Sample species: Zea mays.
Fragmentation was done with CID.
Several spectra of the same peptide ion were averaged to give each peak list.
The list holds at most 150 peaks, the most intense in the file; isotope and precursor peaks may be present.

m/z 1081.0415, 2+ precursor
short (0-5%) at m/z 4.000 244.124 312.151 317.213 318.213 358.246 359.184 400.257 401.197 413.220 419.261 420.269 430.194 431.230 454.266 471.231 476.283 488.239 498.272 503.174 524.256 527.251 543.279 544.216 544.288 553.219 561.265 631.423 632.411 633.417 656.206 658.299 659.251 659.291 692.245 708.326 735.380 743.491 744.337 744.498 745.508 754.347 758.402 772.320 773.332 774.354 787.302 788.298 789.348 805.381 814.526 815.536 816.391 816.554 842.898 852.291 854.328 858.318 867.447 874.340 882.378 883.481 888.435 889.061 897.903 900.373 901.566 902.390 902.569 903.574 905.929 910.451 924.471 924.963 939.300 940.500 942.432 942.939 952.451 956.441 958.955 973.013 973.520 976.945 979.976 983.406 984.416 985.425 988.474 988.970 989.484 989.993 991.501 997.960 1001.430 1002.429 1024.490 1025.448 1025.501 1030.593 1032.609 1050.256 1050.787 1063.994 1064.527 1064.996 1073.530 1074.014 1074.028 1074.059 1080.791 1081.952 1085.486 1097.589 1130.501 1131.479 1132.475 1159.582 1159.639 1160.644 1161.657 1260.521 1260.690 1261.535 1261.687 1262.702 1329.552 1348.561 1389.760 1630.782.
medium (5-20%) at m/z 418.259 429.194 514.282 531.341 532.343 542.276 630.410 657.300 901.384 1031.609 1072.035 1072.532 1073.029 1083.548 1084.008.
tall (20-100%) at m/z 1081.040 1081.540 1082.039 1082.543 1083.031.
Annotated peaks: 317.213 [y3] | 418.259 [y4] | 531.341 [y5] | 630.410 [y6] | 743.491 [y7] | 814.526 [y8] | 901.566 [y9] | 1030.593 [y10] | 1159.639 [y11] | 1260.690 [y12] | 1389.760 [y13] | 924.471 [y17 2+] | 1024.490 [y19 2+] | 429.194 [b4] | 542.276 [b5] | 657.300 [b6] | 772.320 [b7] | 901.384 [b8] | 1131.479 [b10] | 1260.521 [b11] | 400.257 [y4-H2O] | 979.976 [y18-H2O 2+] | 524.256 [b5-H2O] | 1329.552 [b12-H2O] | 401.197 [a4] | 514.282 [a5] | 744.337 [a7] | 1072.035 [precursor-H2O 2+] | 1081.040 [precursor 2+] | 419.261 [y4 iso1] | 430.194 [b4 iso1] | 532.343 [y5 iso1] | 543.279 [b5 iso1] | 544.288 [b5 iso2] | 631.423 [y6 iso1] | 658.299 [b6 iso1] | 773.332 [b7 iso1] | 815.536 [y8 iso1] | 902.390 [b8 iso1] | 902.569 [y9 iso1] | 924.963 [y17 2+ iso1] | 1072.532 [precursor-H2O 2+ iso1] | 1073.029 [precursor-H2O 2+ iso2] | 1073.530 [precursor-H2O 2+ iso3] | 1081.540 [precursor 2+ iso1] | 1082.039 [precursor 2+ iso2] | 1082.543 [precursor 2+ iso3] | 1132.475 [b10 iso1] | 1261.535 [b11 iso1]
Putative IDs:
1. IAEDIDDQ[+0.9840]TEESALVITGIK, 0.99
Calculated monoisotopic mass: 2160.0685 Da
Backbone bonds with an ion: 16 of 19
Order not shown by the fragments: A2-E3, G18-K20